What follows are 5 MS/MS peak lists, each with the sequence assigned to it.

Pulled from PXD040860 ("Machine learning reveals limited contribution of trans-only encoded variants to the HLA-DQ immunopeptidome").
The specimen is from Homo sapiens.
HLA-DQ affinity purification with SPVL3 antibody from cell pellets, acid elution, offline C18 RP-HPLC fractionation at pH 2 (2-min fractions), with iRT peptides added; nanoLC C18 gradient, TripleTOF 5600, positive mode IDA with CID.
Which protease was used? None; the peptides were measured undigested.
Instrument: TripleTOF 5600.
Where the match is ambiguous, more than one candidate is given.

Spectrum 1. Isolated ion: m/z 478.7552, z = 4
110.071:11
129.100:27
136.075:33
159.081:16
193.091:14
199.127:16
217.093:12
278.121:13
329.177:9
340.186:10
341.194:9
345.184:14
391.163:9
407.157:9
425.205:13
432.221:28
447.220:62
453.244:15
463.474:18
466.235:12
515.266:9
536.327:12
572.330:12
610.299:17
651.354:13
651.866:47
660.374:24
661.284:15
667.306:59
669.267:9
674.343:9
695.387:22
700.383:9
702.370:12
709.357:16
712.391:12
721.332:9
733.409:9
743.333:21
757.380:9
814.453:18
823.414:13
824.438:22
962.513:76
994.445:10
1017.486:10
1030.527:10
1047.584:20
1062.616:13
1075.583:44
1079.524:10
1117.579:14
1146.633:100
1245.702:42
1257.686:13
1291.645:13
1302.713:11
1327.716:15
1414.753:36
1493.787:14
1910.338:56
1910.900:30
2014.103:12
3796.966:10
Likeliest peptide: TPDKVNHAVLAVGYGEKN
Reliability: 90%
Mods: none
Elemental formula: C84H134N24O27
Explained intensity: 44%
Organism: Homo sapiens
Labelled peaks:
b11: 1146.633
b9: 962.513
y4: 447.220
y6: 667.306
b13++: 651.866
b10: 1075.583
b12: 1245.702
Y immonium: 136.075
b8++: 432.221
y5: 610.299
b4-NH3: 425.205
y12: 1257.686
H immonium: 110.071
b13: 1302.713
b14++: 733.409
int GYGE: 407.157

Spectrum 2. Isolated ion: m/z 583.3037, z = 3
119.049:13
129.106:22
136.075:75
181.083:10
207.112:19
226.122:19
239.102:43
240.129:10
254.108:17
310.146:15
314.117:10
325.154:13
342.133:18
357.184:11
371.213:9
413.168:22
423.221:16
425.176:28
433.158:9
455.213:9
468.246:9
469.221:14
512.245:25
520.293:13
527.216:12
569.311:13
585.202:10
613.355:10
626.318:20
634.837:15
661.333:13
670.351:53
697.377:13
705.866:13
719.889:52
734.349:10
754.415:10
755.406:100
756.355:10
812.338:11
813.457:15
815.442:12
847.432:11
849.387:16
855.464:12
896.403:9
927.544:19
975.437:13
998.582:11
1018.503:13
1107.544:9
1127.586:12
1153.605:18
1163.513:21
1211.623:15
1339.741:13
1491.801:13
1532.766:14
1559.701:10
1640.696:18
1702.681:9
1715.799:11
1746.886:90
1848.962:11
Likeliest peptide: KELNKSINPDEAVAYG
Reliability: 90%
Mods: none
Elemental formula: C76H122N20O27
Explained intensity: 46%
Labelled peaks:
b14++: 755.406
Y immonium: 136.075
b12++: 670.351
b13++: 719.889
y2: 239.102
int PDEAV: 512.245
int PDEA: 413.168
b11-NH3++: 626.318
b8: 927.544
int PDE: 342.133
y3: 310.146
b11++: 634.837
b7: 813.457
b14-H2O: 1491.801
b12: 1339.741
b12-H2O++: 661.333
int ELN: 357.184
b5: 613.355
b2-H2O: 240.129
b4-NH3: 468.246

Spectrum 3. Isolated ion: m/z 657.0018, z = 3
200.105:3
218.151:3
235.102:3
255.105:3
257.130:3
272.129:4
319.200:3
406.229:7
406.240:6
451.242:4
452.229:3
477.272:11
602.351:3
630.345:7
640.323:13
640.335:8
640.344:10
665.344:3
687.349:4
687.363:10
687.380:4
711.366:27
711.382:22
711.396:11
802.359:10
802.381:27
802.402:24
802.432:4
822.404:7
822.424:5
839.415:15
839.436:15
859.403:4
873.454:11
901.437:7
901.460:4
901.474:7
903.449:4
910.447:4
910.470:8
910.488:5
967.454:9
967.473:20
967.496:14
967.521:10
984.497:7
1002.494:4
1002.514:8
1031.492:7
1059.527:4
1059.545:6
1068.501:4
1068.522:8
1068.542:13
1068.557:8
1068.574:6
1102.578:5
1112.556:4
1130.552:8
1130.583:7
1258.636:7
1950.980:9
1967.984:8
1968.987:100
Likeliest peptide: DRKMVGDVTGAQAYASTAK
Reliability: 99%
Mods: none
Elemental formula: C82H137N25O29S
Explained intensity: 56%
Labelled peaks:
prec: 1968.987
b7: 802.381
y7: 711.366
y10: 967.473
y8: 839.436
y11: 1068.542
y5: 477.272
a8: 873.454
b6: 687.363
b11: 1130.552
y9: 910.470
y6: 640.335
y4: 406.229
b12: 1258.636
b5: 630.345
b9-H2O: 984.497
y8-NH3: 822.404
a11: 1102.578
b9: 1002.494
b8: 901.460
b10: 1059.527
b2: 272.129
b11-H2O: 1112.556
b18-NH3++: 903.449
b8++: 451.242
a5: 602.351
y3: 319.200
b13++: 665.344
y2: 218.151
b2-NH3: 255.105
b4-H2O++: 257.130

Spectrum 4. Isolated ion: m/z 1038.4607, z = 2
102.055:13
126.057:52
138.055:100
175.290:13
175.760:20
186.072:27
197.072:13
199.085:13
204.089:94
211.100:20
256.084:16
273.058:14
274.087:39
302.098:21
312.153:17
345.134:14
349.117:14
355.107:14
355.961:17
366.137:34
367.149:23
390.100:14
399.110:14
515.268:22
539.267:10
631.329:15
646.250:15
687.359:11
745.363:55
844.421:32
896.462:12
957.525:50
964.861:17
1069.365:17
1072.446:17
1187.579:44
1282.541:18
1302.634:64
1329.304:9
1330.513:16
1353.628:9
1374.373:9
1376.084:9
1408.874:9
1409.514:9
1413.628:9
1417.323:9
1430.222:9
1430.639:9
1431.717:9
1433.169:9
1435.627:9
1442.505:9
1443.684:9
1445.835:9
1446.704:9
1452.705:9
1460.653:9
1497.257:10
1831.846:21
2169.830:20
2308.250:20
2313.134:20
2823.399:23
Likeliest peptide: DGEDQTQDTELVETRPAGD
Reliability: 99%
Mods: none
Elemental formula: C82H130N24O39
Explained intensity: 27%
Labelled peaks:
y12: 1302.634
y7: 745.363
y9: 957.525
y11: 1187.579
y8: 844.421
y5: 515.268
b3: 302.098
b6: 646.250
b4-H2O: 399.110
E immonium: 102.055
b13: 1460.653
y13: 1430.639
y13-NH3: 1413.628

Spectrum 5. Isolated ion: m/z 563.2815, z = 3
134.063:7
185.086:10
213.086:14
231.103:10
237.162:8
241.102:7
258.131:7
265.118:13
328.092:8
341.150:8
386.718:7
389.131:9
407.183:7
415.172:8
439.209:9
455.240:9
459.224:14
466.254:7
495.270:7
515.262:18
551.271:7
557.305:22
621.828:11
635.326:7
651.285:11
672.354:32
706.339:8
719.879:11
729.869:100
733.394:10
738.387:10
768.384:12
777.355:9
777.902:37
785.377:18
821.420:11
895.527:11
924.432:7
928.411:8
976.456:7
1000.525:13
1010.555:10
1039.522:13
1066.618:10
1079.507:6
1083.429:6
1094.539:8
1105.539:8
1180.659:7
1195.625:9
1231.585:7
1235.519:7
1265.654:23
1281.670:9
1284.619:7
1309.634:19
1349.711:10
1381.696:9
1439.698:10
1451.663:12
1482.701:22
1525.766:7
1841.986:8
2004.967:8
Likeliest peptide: TQDTELVETRPAGDR
Reliability: 99%
Mods: none
Elemental formula: C68H114N22O28
Explained intensity: 31%
Organism: Homo sapiens
Labelled peaks:
y13++: 729.869
y12++: 672.354
y10++: 557.305
y5: 515.262
y14-NH3++: 785.377
b2-NH3: 213.086
y9: 1000.525
y11++: 621.828
int PAGD: 341.150
y5++: 258.131